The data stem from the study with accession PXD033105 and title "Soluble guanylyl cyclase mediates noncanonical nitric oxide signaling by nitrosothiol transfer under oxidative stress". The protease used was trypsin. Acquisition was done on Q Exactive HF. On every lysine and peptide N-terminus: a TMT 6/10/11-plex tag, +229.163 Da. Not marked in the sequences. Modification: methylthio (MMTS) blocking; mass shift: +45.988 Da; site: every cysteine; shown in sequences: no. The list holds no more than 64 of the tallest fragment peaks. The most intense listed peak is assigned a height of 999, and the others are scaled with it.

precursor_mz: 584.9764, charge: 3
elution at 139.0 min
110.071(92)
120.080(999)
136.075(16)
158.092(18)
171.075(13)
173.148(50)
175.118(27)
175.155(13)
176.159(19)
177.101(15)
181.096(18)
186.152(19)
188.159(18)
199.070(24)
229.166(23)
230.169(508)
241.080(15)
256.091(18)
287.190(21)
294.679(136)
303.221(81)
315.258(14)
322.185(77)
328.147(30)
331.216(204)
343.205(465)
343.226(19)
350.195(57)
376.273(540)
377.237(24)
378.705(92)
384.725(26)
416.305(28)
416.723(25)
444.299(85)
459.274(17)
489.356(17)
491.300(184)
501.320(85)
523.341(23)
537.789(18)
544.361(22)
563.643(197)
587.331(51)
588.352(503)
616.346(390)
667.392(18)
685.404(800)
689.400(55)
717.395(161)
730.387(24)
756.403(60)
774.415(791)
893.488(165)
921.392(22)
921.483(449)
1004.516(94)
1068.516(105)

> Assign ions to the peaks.
y1 +K (376.273); y2 +D (491.300); y3 +P (588.352); y3^2 (294.679); y4 +P (685.404); y4^2 (343.205); y5^2 +M(+15.99) (416.723); b1 +T (331.216); b2 +L (444.299); b3 +G (501.320); b4 +D (616.346); b5 +T (717.395); b6 +G (774.415); b7 +F (921.483); b8 +M(+15.99) (1068.516); y4-H2O (667.392); y5-CH4SO^2 (384.725); b6-H2O (756.403); b8-CH4SO (1004.516); a1 (303.221); a2 (416.305); a5 (689.400); a7 (893.488); prec-CH4SO^3 (563.643); immonium F (120.080); tag ion (230.169)

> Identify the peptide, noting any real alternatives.
TLGDTGFM(+15.99)PPDK
Posterior probability: 0.99
Other possibilities: -

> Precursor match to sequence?
Theoretical m/z = 584.9796, thus error = -5.5 ppm.

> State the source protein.
Serine/threonine-protein phosphatase PGAM5, mitochondrial (Pgam5, Q8BX10, Mus musculus), residues 273 to 284 (not unique: other genes encoding it, 1).

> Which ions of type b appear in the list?
b1, b2, b3, b4, b5, b6, b7 and b8.

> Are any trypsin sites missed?
There are none.